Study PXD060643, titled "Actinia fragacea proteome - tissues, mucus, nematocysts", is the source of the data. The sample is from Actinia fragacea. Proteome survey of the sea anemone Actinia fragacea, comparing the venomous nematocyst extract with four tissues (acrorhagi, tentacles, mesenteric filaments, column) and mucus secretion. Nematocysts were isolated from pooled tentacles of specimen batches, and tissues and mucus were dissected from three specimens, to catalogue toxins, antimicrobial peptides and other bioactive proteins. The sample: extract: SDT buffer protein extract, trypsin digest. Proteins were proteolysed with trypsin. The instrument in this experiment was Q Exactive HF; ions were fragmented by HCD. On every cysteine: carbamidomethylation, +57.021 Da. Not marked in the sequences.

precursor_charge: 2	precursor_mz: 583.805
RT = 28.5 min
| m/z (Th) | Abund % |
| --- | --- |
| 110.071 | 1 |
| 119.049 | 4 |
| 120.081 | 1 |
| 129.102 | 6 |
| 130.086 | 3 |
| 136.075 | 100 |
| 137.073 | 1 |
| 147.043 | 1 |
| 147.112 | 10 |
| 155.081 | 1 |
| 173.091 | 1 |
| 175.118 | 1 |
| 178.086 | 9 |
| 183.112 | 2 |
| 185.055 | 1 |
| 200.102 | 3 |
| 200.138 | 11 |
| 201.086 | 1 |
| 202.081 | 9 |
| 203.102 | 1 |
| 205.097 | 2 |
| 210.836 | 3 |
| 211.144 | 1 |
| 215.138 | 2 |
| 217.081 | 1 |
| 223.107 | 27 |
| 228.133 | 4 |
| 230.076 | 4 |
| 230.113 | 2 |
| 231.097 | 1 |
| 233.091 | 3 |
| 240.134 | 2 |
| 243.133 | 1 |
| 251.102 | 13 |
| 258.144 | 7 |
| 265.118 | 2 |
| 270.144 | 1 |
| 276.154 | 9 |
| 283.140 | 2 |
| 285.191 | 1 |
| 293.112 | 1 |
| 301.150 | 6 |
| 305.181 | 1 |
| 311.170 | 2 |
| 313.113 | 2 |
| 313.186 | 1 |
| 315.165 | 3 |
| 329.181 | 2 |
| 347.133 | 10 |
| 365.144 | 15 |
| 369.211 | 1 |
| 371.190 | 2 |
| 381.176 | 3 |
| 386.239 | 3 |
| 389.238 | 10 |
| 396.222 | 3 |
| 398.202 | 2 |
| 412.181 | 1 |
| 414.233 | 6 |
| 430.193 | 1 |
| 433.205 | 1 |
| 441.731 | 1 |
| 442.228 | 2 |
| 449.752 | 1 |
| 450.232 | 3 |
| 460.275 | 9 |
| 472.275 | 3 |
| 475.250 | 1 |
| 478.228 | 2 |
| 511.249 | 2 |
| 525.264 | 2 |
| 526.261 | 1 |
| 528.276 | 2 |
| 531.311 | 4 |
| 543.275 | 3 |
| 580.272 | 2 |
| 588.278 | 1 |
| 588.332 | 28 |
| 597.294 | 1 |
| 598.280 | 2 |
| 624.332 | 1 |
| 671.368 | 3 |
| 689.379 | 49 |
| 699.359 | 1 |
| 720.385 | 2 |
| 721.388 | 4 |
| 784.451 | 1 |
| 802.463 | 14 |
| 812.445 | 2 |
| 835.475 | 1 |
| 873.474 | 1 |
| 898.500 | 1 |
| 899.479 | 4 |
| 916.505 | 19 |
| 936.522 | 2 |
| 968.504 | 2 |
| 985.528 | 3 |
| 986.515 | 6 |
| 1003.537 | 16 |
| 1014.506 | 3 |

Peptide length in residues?
Number of residues: 11.

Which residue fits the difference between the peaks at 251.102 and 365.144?
Gap of 114.042 observed, consistent with residue mass 114.043 for asparagine (N).

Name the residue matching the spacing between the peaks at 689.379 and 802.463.
The interval measures 113.084 and matches leucine or isoleucine (L/I), residue mass 113.084.

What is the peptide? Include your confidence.
* YSNLTGAALEK (confidence 0.99)

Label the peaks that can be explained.
y1-H2O (129.102); y1-NH3 (130.086); Y immonium (136.075); y1 (147.112); internal GAA (200.102); internal NL-CO (200.138); internal SN (202.081); internal LT (215.138); a2 (223.107); internal NL (228.133); internal TGA (230.113); b2-H2O (233.091); internal LE (243.133); b2 (251.102); y2-H2O (258.144); y2 (276.154); internal TGAA (301.150); internal NLT-H2O (311.170); internal GAAL (313.186); internal SNL (315.165); internal NLT (329.181); b3-H2O (347.133); b3 (365.144); y3 (389.238); y9-H2O^2 (449.752); a4 (450.232); y4 (460.275); b4 (478.228); y5 (531.311); y6 (588.332); y7-H2O (671.368); y7 (689.379); y8-H2O (784.451); y8 (802.463); y9-H2O (898.500); y9-NH3 (899.479); y9 (916.505); y10-H2O (985.528); y10-NH3 (986.515); y10 (1003.537)

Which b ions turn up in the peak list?
b2, b3 and b4.

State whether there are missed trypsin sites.
No missed sites.

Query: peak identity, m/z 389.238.
The signal at m/z 389.238 is annotated y3: the last 3 residues (LEK), charge 1+.

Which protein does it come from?
Calmodulin-like (LOC116300054, A0A6P8IDX1, Actinia tenebrosa), residues 114 to 124.